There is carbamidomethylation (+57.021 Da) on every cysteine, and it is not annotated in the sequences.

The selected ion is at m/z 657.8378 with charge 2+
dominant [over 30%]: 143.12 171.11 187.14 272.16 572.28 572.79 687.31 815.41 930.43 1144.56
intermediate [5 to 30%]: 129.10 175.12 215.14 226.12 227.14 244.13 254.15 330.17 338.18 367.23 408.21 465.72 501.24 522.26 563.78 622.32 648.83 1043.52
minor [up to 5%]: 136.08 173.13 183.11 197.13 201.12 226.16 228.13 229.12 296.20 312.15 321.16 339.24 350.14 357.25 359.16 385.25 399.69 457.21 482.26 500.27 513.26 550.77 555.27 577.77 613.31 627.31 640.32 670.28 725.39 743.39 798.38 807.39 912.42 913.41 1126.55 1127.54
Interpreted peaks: 175.12 (y1+), 338.18 (y2+), 501.24 (y3+), 572.28 (y4+), 687.31 (y5+), 815.41 (y6+), 408.21 (y6++), 930.43 (y7+), 465.72 (y7++), 1043.52 (y8+), 522.26 (y8++), 1144.56 (y9+), 572.79 (y9++), 622.32 (y10++), 171.11 (b2+), 272.16 (b3+), 385.25 (b4+), 500.27 (b5+), 743.39 (b7+), 321.16 (y2-NH3+), 670.28 (y5-NH3+), 798.38 (y6-NH3+), 399.69 (y6-NH3++), 912.42 (y7-H2O+), 913.41 (y7-NH3+), 457.21 (y7-NH3++), 513.26 (y8-H2O++), 1126.55 (y9-H2O+), 1127.54 (y9-NH3+), 563.78 (y9-H2O++), 613.31 (y10-H2O++), 254.15 (b3-H2O+), 367.23 (b4-H2O+), 482.26 (b5-H2O+), 725.39 (b7-H2O+), 143.12 (a2+), 648.83 (parent-H2O++), 173.13 (internal VT-CO), 183.11 (internal VT-H2O), 187.14 (internal TL-CO), 197.13 (internal TL-H2O), 201.12 (internal VT), 215.14 (internal TL), 229.12 (internal LD), 244.13 (internal DK), 312.15 (internal TLD-H2O), 330.17 (internal TLD), 350.14 (internal DAY), 359.16 (internal DKD), 136.08 (Y immonium)
Proposed peptide: AVTLDKDAYYR - firm
Formula: C59H91N15O19; Intensity explained: 95%; Bonds covered: 10 of 10

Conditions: The sample: run type: standard. Peptides were fragmented with HCD. These are synthetic peptides, not a digest.